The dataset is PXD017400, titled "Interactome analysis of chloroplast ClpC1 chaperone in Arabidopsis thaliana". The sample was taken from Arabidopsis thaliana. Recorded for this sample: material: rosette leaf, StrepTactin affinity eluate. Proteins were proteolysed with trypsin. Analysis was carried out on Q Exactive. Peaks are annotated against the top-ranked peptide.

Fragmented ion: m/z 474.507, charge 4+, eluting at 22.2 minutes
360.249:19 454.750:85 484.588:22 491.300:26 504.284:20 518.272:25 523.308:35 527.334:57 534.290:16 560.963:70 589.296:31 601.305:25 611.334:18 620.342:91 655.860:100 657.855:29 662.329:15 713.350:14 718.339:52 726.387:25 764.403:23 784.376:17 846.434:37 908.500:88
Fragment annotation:
560.963 → y16^3
718.339 → y6
846.434 → y7
589.296 → y5
657.855 → y12^2
726.387 → y13^2
601.305 → y11^2
518.272 → y14^3
484.588 → y13^3
Leading candidate: TLGATHIVNAAKEDAVER [90%]
Modified residues: none
Chemical formula: C80H135N25O28
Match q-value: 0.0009
Neutral mass: 1893.999 Da
Order taken from the database: T1-L2, G3-A4, V8-A11, D14-R18